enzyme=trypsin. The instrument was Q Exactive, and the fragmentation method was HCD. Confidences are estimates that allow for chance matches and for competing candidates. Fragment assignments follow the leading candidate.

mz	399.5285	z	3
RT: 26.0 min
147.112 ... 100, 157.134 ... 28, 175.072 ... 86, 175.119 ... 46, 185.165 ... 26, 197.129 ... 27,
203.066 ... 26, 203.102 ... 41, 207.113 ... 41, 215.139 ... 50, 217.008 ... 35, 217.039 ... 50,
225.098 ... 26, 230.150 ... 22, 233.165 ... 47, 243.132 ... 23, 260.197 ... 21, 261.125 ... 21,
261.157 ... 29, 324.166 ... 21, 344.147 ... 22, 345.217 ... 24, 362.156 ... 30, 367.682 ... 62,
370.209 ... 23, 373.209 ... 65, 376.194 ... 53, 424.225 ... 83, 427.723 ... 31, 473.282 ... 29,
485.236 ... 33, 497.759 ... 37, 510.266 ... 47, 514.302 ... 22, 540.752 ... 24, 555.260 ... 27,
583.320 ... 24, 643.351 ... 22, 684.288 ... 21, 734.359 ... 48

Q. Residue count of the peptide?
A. Number of residues: 10.

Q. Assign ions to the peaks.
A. y1 147.112, a2 175.072, b2 203.066, y5^2+ 324.166, int. SHH-H2O 344.147, int. SHH 362.156, y6^2+ 367.682, y3 373.209, y7^2+ 424.225, y8^2+ 497.759, y4 510.266, y6 734.359

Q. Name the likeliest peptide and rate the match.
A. DSFLSHHPEK (prob. 0.99)